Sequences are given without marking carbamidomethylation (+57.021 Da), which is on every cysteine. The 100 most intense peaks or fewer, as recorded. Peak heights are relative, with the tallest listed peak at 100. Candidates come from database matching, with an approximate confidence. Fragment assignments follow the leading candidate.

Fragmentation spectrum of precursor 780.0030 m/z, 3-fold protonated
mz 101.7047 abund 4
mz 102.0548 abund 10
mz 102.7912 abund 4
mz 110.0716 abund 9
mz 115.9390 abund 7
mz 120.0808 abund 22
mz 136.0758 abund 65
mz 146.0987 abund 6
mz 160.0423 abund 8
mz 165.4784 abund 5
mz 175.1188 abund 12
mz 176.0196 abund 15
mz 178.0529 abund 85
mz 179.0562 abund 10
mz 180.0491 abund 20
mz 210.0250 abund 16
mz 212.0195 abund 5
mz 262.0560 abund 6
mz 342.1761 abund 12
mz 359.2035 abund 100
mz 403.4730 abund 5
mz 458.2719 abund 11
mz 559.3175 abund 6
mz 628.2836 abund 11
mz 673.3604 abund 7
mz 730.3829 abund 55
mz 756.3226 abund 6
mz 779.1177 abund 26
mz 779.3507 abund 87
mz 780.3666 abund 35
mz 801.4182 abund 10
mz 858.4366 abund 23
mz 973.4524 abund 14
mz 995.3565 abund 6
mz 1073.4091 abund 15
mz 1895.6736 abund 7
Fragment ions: 175.1188 y1 +R, 359.2035 y3 +PS, 458.2719 y4 +V, 559.3175 y5 +T, 673.3604 y6 +N, 730.3829 y7 +G, 801.4182 y8 +A, 858.4366 y9 +G, 973.4524 y10 +D, 628.2836 b6, 1073.4091 b10, 342.1761 y3-NH3, 102.0548 E immonium, 110.0716 H immonium, 120.0808 F immonium, 136.0758 Y immonium
Candidates:
* FTGNHAQSDDYEDGAGNTVPSR [0.99]
Chemical formula: C96H140N30O39
Theoretical neutral mass: 2336.9894 Da
Mass error: -1.0 ppm
Cleavages seen: 11 of 21
Observed mass: 2336.987 Da

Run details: Proteolysis was carried out with trypsin. Instrument | Orbitrap Fusion. Multiply charged fragments may be listed at their singly charged m/z, since the data were charge-deconvoluted.